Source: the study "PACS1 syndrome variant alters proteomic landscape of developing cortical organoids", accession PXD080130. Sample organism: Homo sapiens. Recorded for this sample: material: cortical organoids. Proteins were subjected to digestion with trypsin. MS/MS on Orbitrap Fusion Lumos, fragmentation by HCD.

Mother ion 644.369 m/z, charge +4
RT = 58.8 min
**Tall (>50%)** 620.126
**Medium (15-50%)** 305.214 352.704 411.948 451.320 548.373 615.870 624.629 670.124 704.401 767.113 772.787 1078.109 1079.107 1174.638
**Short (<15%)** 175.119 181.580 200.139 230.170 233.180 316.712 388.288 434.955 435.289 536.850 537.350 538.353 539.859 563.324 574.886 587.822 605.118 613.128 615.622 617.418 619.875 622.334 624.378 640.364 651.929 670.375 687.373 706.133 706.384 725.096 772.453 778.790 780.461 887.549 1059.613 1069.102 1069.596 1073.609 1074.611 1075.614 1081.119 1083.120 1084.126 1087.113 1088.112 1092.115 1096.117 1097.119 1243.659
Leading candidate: (+304.21)-RAGDLLEDS(+79.97)PK(+304.21)RPK(+304.21) - fairly confident
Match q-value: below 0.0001
Residues the ladder does not order: R1-D4, L5-E7, P10-R12
Explained peaks: 305.214: intact tag | 352.704: b4²⁺ | 411.948: y5³⁺ | 451.320: y1 | 548.373: y2 | 587.822: b8²⁺ | 617.418: y5²⁺ | 619.875: parent-H3PO4⁴⁺ | 622.334: b9-H3PO4²⁺ | 651.929: y6-H3PO4²⁺ | 687.373: b4-NH3 | 704.401: b4 | 1059.613: b7 | 1174.638: b8 | 1243.659: b9-H3PO4